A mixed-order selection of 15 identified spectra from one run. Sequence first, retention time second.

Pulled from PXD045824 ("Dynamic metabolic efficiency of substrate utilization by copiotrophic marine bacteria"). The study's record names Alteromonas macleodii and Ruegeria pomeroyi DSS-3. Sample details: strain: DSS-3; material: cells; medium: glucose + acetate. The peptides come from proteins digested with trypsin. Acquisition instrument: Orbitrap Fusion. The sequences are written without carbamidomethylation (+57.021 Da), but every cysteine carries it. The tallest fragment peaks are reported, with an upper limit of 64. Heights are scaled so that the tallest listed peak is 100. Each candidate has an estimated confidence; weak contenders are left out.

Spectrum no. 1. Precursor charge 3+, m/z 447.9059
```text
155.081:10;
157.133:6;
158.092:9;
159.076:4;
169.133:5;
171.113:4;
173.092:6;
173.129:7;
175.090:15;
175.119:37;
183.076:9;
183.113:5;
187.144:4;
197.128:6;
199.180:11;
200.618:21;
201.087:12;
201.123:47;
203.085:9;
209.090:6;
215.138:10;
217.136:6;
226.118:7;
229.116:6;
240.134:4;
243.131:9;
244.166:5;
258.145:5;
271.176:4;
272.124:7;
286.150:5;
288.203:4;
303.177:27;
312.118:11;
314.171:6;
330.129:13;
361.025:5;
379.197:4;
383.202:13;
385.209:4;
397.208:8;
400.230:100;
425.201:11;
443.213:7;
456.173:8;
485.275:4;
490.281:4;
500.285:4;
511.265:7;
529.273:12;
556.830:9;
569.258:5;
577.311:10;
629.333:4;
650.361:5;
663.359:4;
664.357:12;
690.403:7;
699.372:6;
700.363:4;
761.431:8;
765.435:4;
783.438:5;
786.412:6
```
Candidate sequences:
1. EAEILSGLEPGAR (confidence 99%)
Peak identities: 155.081 (internal-PG), 158.092 (y1-17), 171.113 (internal-GL), 173.092 (a2), 173.129 (internal-LS-28), 175.119 (y1), 183.076 (b2-18), 183.113 (internal-LS-18), 200.618 (y4^2), 201.087 (b2), 201.123 (internal-LS), 226.118 (internal-PGA), 240.134 (internal-LSG-18), 258.145 (internal-LSG), 286.150 (y3-17), 303.177 (y3), 312.118 (b3-18), 314.171 (internal-AEI), 330.129 (b3), 383.202 (y4-17), 397.208 (internal-GLEP), 400.230 (y4), 425.201 (b4-18), 443.213 (b4), 511.265 (y5-18), 529.273 (y5), 699.372 (y7), 786.412 (y8)
tR = 85.1 min

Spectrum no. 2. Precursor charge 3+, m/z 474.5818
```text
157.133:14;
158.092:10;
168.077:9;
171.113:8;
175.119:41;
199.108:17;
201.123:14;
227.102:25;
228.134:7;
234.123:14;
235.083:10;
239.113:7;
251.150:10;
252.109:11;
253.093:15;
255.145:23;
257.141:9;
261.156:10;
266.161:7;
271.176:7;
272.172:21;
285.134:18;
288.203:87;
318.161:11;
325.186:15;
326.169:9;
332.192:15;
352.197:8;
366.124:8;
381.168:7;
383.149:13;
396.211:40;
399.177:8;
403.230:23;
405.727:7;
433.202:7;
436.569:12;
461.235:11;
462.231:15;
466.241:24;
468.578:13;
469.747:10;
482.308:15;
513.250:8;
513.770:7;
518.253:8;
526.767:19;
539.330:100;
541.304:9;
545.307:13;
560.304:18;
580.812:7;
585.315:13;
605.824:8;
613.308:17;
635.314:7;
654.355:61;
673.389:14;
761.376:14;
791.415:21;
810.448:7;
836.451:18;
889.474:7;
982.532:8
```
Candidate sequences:
1. QGAINFHDGPLPR (confidence 99%)
Peak identities: 158.092 (a2), 168.077 (b2-18), 175.119 (y1), 228.134 (internal-IN), 239.113 (b3-18), 253.093 (internal-HD), 255.145 (y2-17), 257.141 (internal-FH-28), 272.172 (y2), 285.134 (internal-FH), 352.197 (b4-18), 396.211 (y7^2), 399.177 (internal-NFH), 433.202 (b8-18^2), 461.235 (y8-17^2), 466.241 (b5-18), 468.578 (prec-18^3), 469.747 (y8^2), 482.308 (y4), 518.253 (y9-17^2), 526.767 (y9^2), 539.330 (y5), 613.308 (b6-18), 654.355 (y6), 791.415 (y7)
Probable co-eluting peptide: MNHFLDIHKTDAADLR, 4+, precursor 474.99. Ions: 288.203 (y2), 383.149 (b3), 403.230 (y3), 545.307 (y5), 761.376 (y7), 889.474 (y8)
tR = 68.1 min

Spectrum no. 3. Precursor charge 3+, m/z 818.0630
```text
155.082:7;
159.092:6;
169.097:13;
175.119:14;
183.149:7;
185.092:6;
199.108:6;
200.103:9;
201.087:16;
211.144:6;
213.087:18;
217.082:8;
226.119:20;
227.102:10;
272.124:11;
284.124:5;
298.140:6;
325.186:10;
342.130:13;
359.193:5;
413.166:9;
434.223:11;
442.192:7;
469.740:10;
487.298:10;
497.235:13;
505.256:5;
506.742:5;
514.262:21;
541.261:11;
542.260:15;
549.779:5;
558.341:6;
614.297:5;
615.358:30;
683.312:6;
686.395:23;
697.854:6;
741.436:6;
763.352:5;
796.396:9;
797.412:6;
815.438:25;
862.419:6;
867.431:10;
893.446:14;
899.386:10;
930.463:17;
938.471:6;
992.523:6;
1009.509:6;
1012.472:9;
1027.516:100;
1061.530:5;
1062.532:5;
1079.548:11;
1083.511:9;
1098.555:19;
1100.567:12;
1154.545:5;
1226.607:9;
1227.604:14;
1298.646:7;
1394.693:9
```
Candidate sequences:
1. TDPQVGDWLAAAEAPDEAGAAQLR (confidence 99%)
Peak identities: 159.092 (imm W), 169.097 (internal-AP), 175.119 (y1), 185.092 (internal-DP-28), 200.103 (internal-AQ), 201.087 (internal-AE), 213.087 (internal-DP), 217.082 (b2), 226.119 (internal-PQ), 272.124 (internal-VGD), 284.124 (internal-APD), 298.140 (internal-EAP), 325.186 (internal-PQV), 342.130 (internal-PDE), 413.166 (internal-EAPD), 442.192 (b4), 487.298 (y4), 497.235 (internal-PQVGD), 505.256 (y10-18^2), 514.262 (y10^2), 541.261 (b5), 549.779 (y11^2), 558.341 (y5), 614.297 (y12^2), 615.358 (y6), 683.312 (internal-PQVGDW), 686.395 (y7), 815.438 (y8), 899.386 (b8), 930.463 (y9), 1009.509 (y10-18), 1012.472 (b9), 1027.516 (y10), 1083.511 (b10), 1098.555 (y11), 1154.545 (b11), 1227.604 (y12), 1298.646 (y13)
tR = 112.5 min

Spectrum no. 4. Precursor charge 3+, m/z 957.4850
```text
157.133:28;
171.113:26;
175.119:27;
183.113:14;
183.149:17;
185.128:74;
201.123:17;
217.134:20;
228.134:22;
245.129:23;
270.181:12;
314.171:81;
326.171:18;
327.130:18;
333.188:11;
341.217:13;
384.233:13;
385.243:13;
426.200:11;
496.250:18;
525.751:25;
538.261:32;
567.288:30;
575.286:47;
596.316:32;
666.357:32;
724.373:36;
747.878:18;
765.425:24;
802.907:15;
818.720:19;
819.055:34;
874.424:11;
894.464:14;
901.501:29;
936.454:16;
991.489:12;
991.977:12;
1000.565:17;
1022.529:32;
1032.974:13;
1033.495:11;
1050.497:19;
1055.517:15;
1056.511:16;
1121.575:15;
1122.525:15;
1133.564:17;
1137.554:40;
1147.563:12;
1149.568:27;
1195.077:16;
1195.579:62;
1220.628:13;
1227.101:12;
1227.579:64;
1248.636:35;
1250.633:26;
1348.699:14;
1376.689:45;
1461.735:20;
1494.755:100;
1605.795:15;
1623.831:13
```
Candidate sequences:
1. AGRVPDQPDNVVQPFIDQEVGLYASR (confidence 99%)
Peak identities: 171.113 (internal-GL), 175.119 (y1), 217.134 (internal-PF-28), 228.134 (internal-VQ), 245.129 (internal-PF), 270.181 (internal-VGL), 327.130 (internal-PDN), 333.188 (y3), 384.233 (b4), 426.200 (internal-PDNV), 496.250 (y4), 525.751 (b10^2), 575.286 (b11^2), 596.316 (b6), 666.357 (y6), 724.373 (b7), 747.878 (y13^2), 765.425 (y7), 802.907 (y14-18^2), 894.464 (y8), 936.454 (b9), 1022.529 (y9), 1050.497 (b10), 1121.575 (a11), 1137.554 (y10), 1149.568 (b11), 1195.579 (y21^2), 1248.636 (b12), 1250.633 (y11), 1348.699 (a13), 1376.689 (b13), 1494.755 (y13), 1605.795 (y14-17)
tR = 114.3 min

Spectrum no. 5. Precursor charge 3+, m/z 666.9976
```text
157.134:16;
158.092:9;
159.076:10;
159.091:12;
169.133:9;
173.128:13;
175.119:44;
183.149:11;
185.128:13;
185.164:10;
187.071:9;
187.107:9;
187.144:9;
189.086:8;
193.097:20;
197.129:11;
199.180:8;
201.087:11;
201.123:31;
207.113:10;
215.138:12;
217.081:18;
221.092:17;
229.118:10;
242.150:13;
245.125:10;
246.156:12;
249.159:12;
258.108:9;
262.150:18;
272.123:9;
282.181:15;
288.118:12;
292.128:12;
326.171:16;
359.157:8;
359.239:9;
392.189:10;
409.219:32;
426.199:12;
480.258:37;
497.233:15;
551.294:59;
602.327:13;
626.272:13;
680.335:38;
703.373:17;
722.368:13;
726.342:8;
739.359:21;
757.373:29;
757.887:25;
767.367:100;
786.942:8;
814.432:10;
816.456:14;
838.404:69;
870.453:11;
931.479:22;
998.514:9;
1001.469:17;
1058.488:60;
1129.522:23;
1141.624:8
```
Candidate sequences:
1. LSVADAAELAGYASEAAFSR (confidence 99%)
Peak identities: 157.134 (internal-LA-28), 158.092 (y1-17), 159.076 (internal-AS), 173.128 (a2), 175.119 (y1), 185.128 (internal-LA), 187.071 (internal-AD), 187.107 (internal-SV), 189.086 (internal-SE-28), 193.097 (internal-GY-28), 201.087 (internal-AE), 201.123 (b2), 217.081 (internal-SE), 221.092 (internal-GY), 242.150 (internal-LAG), 245.125 (y2-17), 258.108 (internal-ADA), 262.150 (y2), 272.123 (internal-AAE), 282.181 (b3-18), 288.118 (internal-ASE), 292.128 (internal-AGY), 359.157 (internal-ASEA), 392.189 (y3-17), 409.219 (y3), 480.258 (y4), 551.294 (y5), 680.335 (y6), 739.359 (b8-18), 757.373 (b8), 767.367 (y7), 838.404 (y8), 870.453 (b9), 998.514 (b11), 1001.469 (y9), 1058.488 (y10), 1129.522 (y11)
tR = 130.4 min

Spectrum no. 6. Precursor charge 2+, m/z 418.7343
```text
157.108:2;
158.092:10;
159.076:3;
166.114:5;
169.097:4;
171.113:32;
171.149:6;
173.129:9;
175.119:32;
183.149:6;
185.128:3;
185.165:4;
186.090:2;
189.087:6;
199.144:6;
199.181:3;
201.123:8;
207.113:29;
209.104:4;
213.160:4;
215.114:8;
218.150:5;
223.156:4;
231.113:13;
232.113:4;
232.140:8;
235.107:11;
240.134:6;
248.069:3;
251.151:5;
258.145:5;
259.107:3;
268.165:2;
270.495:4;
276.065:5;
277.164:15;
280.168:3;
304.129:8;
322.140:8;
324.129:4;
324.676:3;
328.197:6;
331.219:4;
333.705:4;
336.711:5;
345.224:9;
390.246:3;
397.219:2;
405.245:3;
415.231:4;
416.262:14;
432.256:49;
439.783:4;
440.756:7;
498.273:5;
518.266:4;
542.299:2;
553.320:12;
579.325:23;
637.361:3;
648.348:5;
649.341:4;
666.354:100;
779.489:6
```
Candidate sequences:
1. GISFSLGR (confidence 99%)
Peak identities: 157.108 (y1-18), 158.092 (y1-17), 171.113 (b2), 173.129 (internal-IS-28), 175.119 (y1), 201.123 (internal-IS), 207.113 (internal-SF-28), 215.114 (y2-17), 232.140 (y2), 235.107 (internal-SF), 240.134 (b3-18), 258.145 (b3), 304.129 (internal-SFS-18), 322.140 (internal-SFS), 324.676 (y6-18^2), 328.197 (y3-17), 345.224 (y3), 415.231 (y4-17), 432.256 (y4), 579.325 (y5), 648.348 (y6-18), 666.354 (y6)
tR = 79.4 min

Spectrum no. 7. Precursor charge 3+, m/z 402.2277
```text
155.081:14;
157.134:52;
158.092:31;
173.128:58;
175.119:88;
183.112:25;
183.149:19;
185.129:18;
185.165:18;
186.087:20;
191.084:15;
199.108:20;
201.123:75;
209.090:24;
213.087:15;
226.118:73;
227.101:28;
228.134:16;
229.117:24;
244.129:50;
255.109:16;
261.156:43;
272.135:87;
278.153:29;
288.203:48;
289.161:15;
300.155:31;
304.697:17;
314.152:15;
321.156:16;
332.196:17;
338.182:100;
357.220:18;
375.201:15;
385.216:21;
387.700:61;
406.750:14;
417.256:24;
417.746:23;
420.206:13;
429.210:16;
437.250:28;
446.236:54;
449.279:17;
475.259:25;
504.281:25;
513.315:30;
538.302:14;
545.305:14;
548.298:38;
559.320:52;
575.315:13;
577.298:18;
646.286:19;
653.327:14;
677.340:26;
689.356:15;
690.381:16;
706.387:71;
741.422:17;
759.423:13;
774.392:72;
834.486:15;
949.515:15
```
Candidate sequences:
1. AALDKFINANK (confidence 99%)
Peak identities: 244.129 (y2-17), 261.156 (y2), 300.155 (internal-ALD), 332.196 (y3), 375.201 (internal-FIN), 417.746 (y7^2), 429.210 (y4-17), 437.250 (b8^2), 446.236 (y4), 475.259 (y8^2), 504.281 (internal-LDKF), 559.320 (y5), 689.356 (y6-17), 706.387 (y6), 834.486 (y7), 949.515 (y8)
tR = 66.2 min

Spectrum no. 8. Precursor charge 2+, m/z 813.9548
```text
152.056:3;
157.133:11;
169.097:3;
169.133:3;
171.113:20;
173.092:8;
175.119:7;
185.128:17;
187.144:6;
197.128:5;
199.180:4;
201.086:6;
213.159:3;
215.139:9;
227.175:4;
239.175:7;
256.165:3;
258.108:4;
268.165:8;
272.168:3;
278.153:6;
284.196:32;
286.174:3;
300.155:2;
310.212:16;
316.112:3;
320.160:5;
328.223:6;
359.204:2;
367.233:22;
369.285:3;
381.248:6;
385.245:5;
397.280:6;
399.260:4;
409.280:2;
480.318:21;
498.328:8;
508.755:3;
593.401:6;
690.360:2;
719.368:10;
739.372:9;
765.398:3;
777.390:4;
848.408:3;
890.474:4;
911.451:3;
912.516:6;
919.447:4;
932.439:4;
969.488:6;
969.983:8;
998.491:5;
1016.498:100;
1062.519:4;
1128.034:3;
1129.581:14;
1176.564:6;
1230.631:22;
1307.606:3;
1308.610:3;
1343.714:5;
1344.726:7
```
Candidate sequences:
1. AVLLTLPAEGRLDTAS (confidence 99%)
Peak identities: 169.097 (internal-PA), 171.113 (b2), 173.092 (internal-TA), 187.144 (internal-LT-28), 197.128 (internal-LT-18), 199.180 (internal-LL-28), 201.086 (internal-AE), 213.159 (internal-VL), 215.139 (internal-LT), 227.175 (internal-LL), 258.108 (internal-AEG), 284.196 (b3), 310.212 (internal-LLT-18), 328.223 (internal-LLT), 369.285 (a4), 397.280 (b4), 480.318 (b5-18), 498.328 (b5), 508.755 (y10^2), 593.401 (b6-18), 719.368 (y7), 848.408 (y8), 919.447 (y9), 998.491 (y10-18), 1016.498 (y10), 1129.581 (y11), 1230.631 (y12), 1343.714 (y13), 1344.726 (y13 isotope)
tR = 99.8 min

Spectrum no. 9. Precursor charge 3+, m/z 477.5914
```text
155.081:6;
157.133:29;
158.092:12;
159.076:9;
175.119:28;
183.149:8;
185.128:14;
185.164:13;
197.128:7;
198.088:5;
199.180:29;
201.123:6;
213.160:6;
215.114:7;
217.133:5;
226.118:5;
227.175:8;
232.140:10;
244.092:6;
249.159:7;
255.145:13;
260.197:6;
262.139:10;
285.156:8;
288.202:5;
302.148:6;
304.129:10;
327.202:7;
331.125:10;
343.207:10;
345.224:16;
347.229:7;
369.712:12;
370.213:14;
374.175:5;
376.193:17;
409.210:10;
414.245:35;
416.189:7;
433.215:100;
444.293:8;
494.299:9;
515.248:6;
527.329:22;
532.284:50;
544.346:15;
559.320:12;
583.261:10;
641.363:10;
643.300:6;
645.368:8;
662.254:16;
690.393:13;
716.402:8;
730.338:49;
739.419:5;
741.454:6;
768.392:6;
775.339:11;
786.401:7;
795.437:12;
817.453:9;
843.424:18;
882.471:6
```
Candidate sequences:
1. ALSDQVTAIVGGSGR (confidence 99%)
Peak identities: 157.133 (a2), 158.092 (y1-17), 175.119 (y1), 185.128 (b2), 215.114 (y2-17), 232.140 (y2), 302.148 (y3-17), 327.202 (internal-IVGG), 331.125 (internal-SDQ), 376.193 (y4), 416.189 (y5-17), 433.215 (y5), 515.248 (b5), 532.284 (y6), 645.368 (y7), 716.402 (y8), 768.392 (b8-18), 786.401 (b8), 817.453 (y9)
tR = 88.2 min

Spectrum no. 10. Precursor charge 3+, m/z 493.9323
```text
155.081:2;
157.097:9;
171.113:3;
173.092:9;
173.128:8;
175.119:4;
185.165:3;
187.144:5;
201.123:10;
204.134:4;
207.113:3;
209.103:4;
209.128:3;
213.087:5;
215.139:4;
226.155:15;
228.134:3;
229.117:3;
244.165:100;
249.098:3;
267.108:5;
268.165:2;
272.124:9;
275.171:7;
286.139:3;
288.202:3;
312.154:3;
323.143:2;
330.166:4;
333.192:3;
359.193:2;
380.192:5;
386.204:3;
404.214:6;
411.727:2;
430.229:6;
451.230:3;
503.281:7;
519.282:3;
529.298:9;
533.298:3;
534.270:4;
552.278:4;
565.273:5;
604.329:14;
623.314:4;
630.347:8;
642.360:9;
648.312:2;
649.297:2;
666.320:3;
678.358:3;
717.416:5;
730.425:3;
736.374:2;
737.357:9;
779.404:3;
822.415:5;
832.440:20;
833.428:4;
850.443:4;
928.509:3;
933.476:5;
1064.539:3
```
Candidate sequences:
1. ATLEHANLTVADPK (confidence 99%)
Peak identities: 155.081 (b2-18), 171.113 (internal-VA), 173.092 (b2), 173.128 (internal-TV-28), 187.144 (internal-TL-28), 201.123 (internal-TV), 209.103 (internal-HA), 213.087 (internal-DP), 215.139 (internal-TL), 226.155 (y2-18), 228.134 (internal-NL), 244.165 (y2), 249.098 (internal-EH-18), 267.108 (internal-EH), 268.165 (b3-18), 286.139 (internal-VAD), 323.143 (internal-HAN), 359.193 (y3), 380.192 (internal-LEH), 430.229 (y4), 451.230 (internal-LEHA), 529.298 (y5), 534.270 (b5-18), 552.278 (b5), 623.314 (b6), 630.347 (y6), 737.357 (b7), 850.443 (b8), 928.509 (y9), 933.476 (b9-18)
tR = 56.9 min

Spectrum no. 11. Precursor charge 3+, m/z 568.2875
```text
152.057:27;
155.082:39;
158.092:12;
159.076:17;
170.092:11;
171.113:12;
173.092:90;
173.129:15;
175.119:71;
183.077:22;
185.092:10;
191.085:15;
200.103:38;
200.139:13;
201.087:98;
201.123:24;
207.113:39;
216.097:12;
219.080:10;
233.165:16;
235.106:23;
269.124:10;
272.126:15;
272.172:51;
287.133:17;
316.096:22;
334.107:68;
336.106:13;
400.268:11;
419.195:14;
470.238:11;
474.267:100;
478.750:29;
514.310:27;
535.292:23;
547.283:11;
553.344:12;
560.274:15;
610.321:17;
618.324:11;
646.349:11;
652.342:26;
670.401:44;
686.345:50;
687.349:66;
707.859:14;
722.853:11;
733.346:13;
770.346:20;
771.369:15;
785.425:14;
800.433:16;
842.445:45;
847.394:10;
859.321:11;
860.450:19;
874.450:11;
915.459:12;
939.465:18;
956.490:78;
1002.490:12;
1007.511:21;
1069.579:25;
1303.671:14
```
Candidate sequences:
1. AEAQSFINGDGVNKPR (confidence 99%)
Peak identities: 158.092 (y1-17), 173.092 (a2), 175.119 (y1), 183.077 (b2-18), 200.103 (internal-AQ), 201.087 (b2), 207.113 (internal-SF-28), 216.097 (internal-QS), 235.106 (internal-SF), 269.124 (internal-AQS-18), 272.126 (b3), 272.172 (y2), 287.133 (internal-AQS), 400.268 (y3), 470.238 (y9-17^2), 478.750 (y9^2), 514.310 (y4), 535.292 (y10^2), 652.342 (y12^2), 670.401 (y6), 707.859 (y13-17^2), 785.425 (y7), 842.445 (y8), 939.465 (y9-17), 956.490 (y9), 1069.579 (y10), 1303.671 (y12)
tR = 57.0 min

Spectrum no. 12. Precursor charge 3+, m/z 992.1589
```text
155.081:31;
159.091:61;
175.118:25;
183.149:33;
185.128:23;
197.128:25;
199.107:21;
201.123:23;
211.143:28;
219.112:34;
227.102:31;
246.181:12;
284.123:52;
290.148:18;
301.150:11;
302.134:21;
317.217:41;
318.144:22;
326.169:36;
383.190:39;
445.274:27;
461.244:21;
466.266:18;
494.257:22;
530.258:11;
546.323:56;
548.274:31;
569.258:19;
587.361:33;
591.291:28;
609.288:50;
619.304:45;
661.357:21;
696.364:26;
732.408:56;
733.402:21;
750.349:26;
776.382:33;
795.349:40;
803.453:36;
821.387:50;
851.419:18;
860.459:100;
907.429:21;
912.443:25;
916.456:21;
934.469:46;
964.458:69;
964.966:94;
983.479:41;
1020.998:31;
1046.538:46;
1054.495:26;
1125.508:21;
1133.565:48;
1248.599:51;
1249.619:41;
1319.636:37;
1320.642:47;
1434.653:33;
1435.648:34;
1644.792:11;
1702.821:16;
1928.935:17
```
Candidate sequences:
1. AFVTEAMALLPEGPLDADSWGAWTQAVK (confidence 99%)
Peak identities: 155.081 (internal-GP), 159.091 (imm W), 183.149 (internal-LP-28), 185.128 (internal-AL), 199.107 (internal-PE-28), 201.123 (internal-VT), 211.143 (internal-LP), 219.112 (b2), 227.102 (internal-PE), 246.181 (y2), 284.123 (internal-PEG), 301.150 (internal-TQA), 302.134 (internal-TEA), 317.217 (y3), 326.169 (internal-PLD), 383.190 (internal-GPLD), 445.274 (y4), 494.257 (internal-PEGPL), 530.258 (b5-18), 546.323 (y5), 548.274 (b5), 609.288 (internal-PEGPLD), 619.304 (b6), 732.408 (y6), 750.349 (b7), 803.453 (y7), 821.387 (b8), 851.419 (y16^2), 860.459 (y8), 907.429 (y17-17^2), 916.456 (b9-18), 934.469 (b9), 964.458 (y18^2), 964.966 (y18^2 isotope), 1020.998 (y19^2), 1046.538 (y9), 1133.565 (y10), 1248.599 (y11), 1319.636 (y12), 1320.642 (y25-17^2), 1434.653 (y13), 1435.648 (y13 isotope), 1644.792 (y15), 1928.935 (b19)
tR = 144.1 min

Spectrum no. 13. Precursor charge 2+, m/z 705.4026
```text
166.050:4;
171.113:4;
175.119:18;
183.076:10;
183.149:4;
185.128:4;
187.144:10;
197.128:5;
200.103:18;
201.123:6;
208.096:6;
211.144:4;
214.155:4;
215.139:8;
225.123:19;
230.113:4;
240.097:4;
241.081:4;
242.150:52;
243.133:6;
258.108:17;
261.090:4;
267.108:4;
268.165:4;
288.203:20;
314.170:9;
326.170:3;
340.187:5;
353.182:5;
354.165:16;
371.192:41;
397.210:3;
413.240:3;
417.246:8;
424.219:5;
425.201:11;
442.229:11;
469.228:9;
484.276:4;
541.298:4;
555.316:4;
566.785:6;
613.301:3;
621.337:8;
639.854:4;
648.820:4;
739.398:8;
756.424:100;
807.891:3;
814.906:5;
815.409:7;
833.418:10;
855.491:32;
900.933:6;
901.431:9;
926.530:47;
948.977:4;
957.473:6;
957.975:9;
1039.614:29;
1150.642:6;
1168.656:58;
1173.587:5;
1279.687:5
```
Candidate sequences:
1. IQELAVPLEEIR (confidence 99%)
Peak identities: 171.113 (internal-AV), 175.119 (y1), 183.149 (internal-PL-28), 185.128 (internal-LA), 197.128 (internal-VP), 211.144 (internal-PL), 214.155 (a2), 215.139 (internal-EL-28), 225.123 (b2-17), 230.113 (internal-QE-28), 240.097 (internal-QE-18), 242.150 (b2), 243.133 (internal-EL), 258.108 (internal-QE), 268.165 (internal-AVP), 288.203 (y2), 314.170 (internal-ELA), 340.187 (internal-PLE), 353.182 (b3-18), 354.165 (b3-17), 371.192 (b3), 413.240 (internal-ELAV), 417.246 (y3), 442.229 (internal-QELA), 469.228 (internal-PLEE), 484.276 (b4), 555.316 (b5), 639.854 (y11-18^2), 739.398 (y6-17), 756.424 (y6), 855.491 (y7), 926.530 (y8), 1039.614 (y9), 1150.642 (y10-18), 1168.656 (y10), 1279.687 (y11-17)
tR = 100.3 min

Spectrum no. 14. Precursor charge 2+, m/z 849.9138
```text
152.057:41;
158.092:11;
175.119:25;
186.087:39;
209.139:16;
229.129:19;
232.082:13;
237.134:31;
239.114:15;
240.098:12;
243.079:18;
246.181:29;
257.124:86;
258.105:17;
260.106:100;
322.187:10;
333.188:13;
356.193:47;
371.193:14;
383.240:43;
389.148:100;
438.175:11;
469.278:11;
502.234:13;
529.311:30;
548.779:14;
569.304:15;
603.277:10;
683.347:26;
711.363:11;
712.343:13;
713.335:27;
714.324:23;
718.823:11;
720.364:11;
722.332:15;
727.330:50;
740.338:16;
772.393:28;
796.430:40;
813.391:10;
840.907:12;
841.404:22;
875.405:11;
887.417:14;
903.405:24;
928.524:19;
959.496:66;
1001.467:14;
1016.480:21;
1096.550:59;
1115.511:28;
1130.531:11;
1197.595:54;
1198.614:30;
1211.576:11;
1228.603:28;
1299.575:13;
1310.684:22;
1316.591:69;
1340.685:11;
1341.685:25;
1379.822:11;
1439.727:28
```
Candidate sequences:
1. MQELTHYINGEHVK (confidence 99%)
Peak identities: 209.139 (internal-HV-28), 237.134 (internal-HV), 239.114 (internal-TH), 243.079 (b2-17), 246.181 (y2), 260.106 (b2), 371.193 (internal-QEL), 383.240 (y3), 389.148 (b3), 438.175 (internal-NGEH), 502.234 (b4), 548.779 (y9^2), 569.304 (y5), 603.277 (b5), 683.347 (y6), 711.363 (y12-18^2), 712.343 (a6), 720.364 (y12^2), 722.332 (b6-18), 727.330 (b12^2), 740.338 (b6), 796.430 (y7), 840.907 (prec-18^2), 841.404 (prec-17^2), 875.405 (a7), 903.405 (b7), 959.496 (y8), 1016.480 (b8), 1096.550 (y9), 1130.531 (b9), 1197.595 (y10), 1299.575 (b11-17), 1310.684 (y11), 1316.591 (b11), 1439.727 (y12)
Probable co-eluting peptide: NAAVILNNNNEPVGTR, 2+, precursor 848.44. Ions: 175.119 (y1), 186.087 (b2), 257.124 (b3), 333.188 (y3), 356.193 (b4), 469.278 (b5), 529.311 (y5), 772.393 (y7), 1340.685 (y12)
tR = 62.7 min

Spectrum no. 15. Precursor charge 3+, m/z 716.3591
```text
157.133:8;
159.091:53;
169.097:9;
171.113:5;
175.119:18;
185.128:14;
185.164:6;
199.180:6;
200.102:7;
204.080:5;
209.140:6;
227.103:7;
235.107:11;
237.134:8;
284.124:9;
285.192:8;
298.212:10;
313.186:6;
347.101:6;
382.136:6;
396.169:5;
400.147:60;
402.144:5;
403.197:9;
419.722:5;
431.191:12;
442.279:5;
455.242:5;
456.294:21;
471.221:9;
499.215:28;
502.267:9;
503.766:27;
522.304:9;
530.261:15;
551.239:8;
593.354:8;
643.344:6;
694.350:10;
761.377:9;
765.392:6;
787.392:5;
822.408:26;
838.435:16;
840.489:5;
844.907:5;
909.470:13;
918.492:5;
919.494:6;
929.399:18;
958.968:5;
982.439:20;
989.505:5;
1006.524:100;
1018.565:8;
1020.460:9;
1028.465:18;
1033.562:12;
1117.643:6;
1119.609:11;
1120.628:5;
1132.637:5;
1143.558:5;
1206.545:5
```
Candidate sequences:
1. MMHVPEGFVIPAGGMHPLAR (confidence 99%)
Peak identities: 157.133 (internal-LA-28), 169.097 (internal-PA), 175.119 (y1), 185.128 (internal-LA), 209.140 (internal-HV-28), 227.103 (internal-PE), 237.134 (internal-HV), 284.124 (internal-PEG), 382.136 (b3-18), 400.147 (b3), 419.722 (y8^2), 431.191 (internal-PEGF), 455.242 (y9^2), 456.294 (y4), 471.221 (a4), 499.215 (b4), 503.766 (y10^2), 530.261 (internal-PEGFV), 551.239 (internal-PAGGMH), 593.354 (y5), 643.344 (internal-PEGFVI), 838.435 (y8), 909.470 (y9), 929.399 (b8), 989.505 (y10-17), 1006.524 (y10), 1028.465 (b9), 1119.609 (y11)
tR = 99.4 min